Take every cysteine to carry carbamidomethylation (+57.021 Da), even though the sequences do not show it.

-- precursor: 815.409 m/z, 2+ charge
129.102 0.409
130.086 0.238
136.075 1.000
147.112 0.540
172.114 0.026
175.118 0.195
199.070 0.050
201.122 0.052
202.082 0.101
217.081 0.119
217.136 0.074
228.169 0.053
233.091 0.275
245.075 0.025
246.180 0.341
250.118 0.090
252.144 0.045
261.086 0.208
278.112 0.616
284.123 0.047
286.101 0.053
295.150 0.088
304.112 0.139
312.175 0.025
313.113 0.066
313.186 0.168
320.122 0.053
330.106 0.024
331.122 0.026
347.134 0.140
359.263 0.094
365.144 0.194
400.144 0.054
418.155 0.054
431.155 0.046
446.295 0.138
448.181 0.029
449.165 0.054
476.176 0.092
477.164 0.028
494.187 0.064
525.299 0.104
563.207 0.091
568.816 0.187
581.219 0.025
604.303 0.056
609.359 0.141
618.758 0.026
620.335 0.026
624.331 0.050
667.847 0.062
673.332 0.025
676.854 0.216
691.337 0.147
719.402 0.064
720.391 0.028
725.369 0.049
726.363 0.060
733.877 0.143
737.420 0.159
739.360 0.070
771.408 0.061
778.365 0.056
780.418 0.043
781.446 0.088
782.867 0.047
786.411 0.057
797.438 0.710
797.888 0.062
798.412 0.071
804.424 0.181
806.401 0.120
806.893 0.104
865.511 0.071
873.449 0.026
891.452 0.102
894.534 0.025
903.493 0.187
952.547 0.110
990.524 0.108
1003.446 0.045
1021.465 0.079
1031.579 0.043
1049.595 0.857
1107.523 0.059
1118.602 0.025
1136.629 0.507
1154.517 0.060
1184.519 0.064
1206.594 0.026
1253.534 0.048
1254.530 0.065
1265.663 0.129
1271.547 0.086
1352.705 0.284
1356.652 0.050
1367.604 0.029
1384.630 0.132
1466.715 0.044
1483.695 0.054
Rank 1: YNSESPSKQYSLVK, 99%
Modifications: none
Chemical formula: C72H112N18O25
Calculated monoisotopic mass: 1628.8046 Da
Share of listed intensity explained: 74%
Bond coverage: 13 of 13
Order taken from the database: none
Fragment ions: 136.075: imm Y | 1049.595: y9 | 278.112: b2 | 147.112: y1 | 1136.629: y10 | 129.102: y1-H2O | 246.180: y2 | 1352.705: y12 | 130.086: y1-NH3 | 676.854: y12++ | 261.086: b2-NH3 | 365.144: b3 | 568.816: y10++ | 313.186: int PSK | 737.420: y6 | 691.337: int PSKQYS | 733.877: y13++ | 609.359: y5 | 347.134: b3-H2O | 304.112: int SES | 446.295: y4 | 1384.630: b12 | 1265.663: y11 | 806.401: p-H2O++ | 217.081: int SE | 952.547: y8 | 806.893: p-NH3++ | 525.299: y9++ | 202.082: int NS | 359.263: y3 | 476.176: b4-H2O | 563.207: b5-H2O | 250.118: a2 | 1271.547: b11 | 1021.465: b9 | 865.511: y7 | 313.113: int NSE-H2O | 1254.530: b11-NH3 | 494.187: b4 | 719.402: y6-H2O | 1184.519: b10 | 667.847: y12-H2O++ | 604.303: int PSKQY | 418.155: int NSES | 1483.695: b13 | 228.169: y2-H2O | 286.101: int SES-H2O | 201.122: int SL | 624.331: y11-H2O++ | 199.070: int SE-H2O | 725.369: y13-NH3++ | 1253.534: b11-H2O | 1003.446: b9-H2O | 1031.579: y9-H2O | 1367.604: b12-NH3 | 720.391: y6-NH3 | 477.164: b4-NH3 | 331.122: int NSE | 581.219: b5

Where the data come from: The proteins had been digested by trypsin.